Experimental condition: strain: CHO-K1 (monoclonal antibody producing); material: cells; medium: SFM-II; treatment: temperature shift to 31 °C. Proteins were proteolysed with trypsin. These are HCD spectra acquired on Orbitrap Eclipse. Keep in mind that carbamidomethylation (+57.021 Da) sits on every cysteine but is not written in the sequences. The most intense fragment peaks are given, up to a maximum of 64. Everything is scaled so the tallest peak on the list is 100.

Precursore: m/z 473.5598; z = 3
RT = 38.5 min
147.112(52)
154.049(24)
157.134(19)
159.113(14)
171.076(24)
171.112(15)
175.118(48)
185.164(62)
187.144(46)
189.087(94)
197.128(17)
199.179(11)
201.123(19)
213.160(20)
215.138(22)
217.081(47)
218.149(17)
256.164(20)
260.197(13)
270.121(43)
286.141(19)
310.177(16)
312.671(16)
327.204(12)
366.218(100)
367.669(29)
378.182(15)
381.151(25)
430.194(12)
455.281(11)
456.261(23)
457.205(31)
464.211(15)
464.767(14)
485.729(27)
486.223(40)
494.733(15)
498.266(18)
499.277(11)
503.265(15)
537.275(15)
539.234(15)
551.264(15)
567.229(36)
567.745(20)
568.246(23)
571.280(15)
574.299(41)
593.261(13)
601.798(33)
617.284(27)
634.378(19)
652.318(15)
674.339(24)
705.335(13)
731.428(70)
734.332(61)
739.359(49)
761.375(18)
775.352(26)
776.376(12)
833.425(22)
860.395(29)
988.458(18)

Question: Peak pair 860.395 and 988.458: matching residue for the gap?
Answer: The gap equals 128.063 and corresponds to glutamine (Q), which has a residue mass of 128.059.

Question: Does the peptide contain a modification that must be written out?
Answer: The answer is no.

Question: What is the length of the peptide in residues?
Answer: It contains 12 residues.

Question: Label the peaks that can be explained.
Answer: y1+ = 175.118; a2+ = 189.087; b2+ = 217.081; y8-H2O++ = 485.729; y8-NH3++ = 486.223; y8++ = 494.733; y4+ = 537.275; y10++ = 601.798; y5+ = 674.339; y7+ = 860.395; y8+ = 988.458

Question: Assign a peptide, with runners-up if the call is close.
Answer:
1. SETLQADHFNTR - 99%

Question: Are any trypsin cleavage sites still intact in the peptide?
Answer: It has none.

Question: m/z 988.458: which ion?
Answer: The peak at m/z 988.458 is y8+: the last 8 residues (QADHFNTR), charge 1+.